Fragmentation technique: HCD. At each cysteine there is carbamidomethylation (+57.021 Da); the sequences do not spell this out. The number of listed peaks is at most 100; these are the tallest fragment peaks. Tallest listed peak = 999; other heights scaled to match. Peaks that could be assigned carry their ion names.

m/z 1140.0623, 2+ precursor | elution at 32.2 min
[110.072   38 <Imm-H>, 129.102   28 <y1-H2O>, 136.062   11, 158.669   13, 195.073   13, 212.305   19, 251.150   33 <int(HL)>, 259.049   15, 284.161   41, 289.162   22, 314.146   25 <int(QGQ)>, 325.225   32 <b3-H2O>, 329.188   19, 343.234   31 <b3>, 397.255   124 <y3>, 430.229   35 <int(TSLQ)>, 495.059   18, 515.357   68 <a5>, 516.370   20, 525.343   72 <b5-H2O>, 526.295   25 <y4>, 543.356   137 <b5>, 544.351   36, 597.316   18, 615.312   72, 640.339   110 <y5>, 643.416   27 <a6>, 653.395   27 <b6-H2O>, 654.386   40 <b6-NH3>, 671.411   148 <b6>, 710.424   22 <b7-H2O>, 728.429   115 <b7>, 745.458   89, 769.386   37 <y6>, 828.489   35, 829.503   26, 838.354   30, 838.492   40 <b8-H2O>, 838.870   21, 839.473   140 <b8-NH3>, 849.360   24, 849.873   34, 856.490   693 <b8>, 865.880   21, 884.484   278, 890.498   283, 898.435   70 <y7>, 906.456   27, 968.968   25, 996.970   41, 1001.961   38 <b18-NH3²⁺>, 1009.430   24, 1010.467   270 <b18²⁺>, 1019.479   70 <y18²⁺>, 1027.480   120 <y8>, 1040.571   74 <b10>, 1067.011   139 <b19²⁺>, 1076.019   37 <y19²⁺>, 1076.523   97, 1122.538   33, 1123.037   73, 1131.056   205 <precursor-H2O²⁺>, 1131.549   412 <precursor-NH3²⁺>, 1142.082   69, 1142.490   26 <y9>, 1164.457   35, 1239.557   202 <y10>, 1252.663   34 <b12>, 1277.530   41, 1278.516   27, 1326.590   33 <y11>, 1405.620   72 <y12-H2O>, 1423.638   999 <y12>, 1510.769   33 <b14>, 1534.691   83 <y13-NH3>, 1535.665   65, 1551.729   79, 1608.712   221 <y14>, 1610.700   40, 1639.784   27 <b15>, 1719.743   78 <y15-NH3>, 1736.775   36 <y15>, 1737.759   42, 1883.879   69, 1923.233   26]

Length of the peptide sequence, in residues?
It has 20 residues.

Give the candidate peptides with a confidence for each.
1. KITSLQGQPSPDEEENEHLK, 0.99

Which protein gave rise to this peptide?
Cerebellar degeneration-related protein 2 (CDR2, Q01850), residues 180 to 199.

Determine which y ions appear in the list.
y3, y4, y5, y6, y7, y8, y9, y10, y11, y12, y14, y15, y18 and y19.

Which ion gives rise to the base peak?
m/z 1423.638 = y12; the last 12 residues (PSPDEEENEHLK), charge 1+.

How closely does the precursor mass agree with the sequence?
The theoretical value, m/z 1140.0611, yields a relative error of +1.0 ppm.